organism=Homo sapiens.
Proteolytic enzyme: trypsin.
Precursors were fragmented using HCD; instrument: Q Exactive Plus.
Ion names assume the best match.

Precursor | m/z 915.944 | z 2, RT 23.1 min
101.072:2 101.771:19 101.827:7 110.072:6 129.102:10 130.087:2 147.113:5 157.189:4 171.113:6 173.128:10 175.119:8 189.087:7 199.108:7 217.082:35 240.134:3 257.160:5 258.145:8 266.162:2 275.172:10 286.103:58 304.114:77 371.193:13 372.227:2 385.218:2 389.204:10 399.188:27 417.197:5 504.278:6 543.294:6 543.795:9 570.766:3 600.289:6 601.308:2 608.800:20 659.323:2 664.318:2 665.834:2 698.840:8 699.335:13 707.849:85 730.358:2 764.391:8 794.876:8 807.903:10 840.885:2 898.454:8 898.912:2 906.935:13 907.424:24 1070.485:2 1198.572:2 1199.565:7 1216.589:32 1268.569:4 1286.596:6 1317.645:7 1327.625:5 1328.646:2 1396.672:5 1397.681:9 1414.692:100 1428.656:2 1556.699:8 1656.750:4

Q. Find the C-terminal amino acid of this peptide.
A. Residue: lysine (K).

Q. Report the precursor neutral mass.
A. Subtract 1.00728 from the m/z and multiply the result by 2: 1829.873 Da.

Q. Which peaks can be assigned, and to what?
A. y1 at 147.11 | y2 at 275.17 | y4 at 504.28 | y10 at 1216.59 | y10²⁺ at 608.80 | y11 at 1317.65 | y11²⁺ at 659.32 | y12 at 1414.69 | y12²⁺ at 707.85 | y13²⁺ at 764.39 | y14²⁺ at 807.90 | b2 at 217.08 | b3 at 304.11 | b4 at 417.20 | b11 at 1198.57 | b13 at 1428.66 | y1-H2O at 129.10 | y1-NH3 at 130.09 | y2-H2O at 257.16 | y2-NH3 at 258.15 | y3-H2O at 385.22 | y10-NH3 at 1199.57 | y10-NH3²⁺ at 600.29 | y12-H2O at 1396.67 | y12-H2O²⁺ at 698.84 | y12-NH3²⁺ at 699.34 | b3-H2O at 286.10 | b4-H2O at 399.19 | a2 at 189.09 | a4 at 389.20 | precursor-H2O²⁺ at 906.94 | precursor-NH3²⁺ at 907.42 | int. PT-CO at 171.11 | int. PT at 199.11 | immonium Q at 101.07

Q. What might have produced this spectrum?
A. SESIPTPSNREETQQK, high, 99%

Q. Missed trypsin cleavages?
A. 1, located after R10.

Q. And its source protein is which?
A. Somatotropin (GH1, P01241), residues 81 to 96.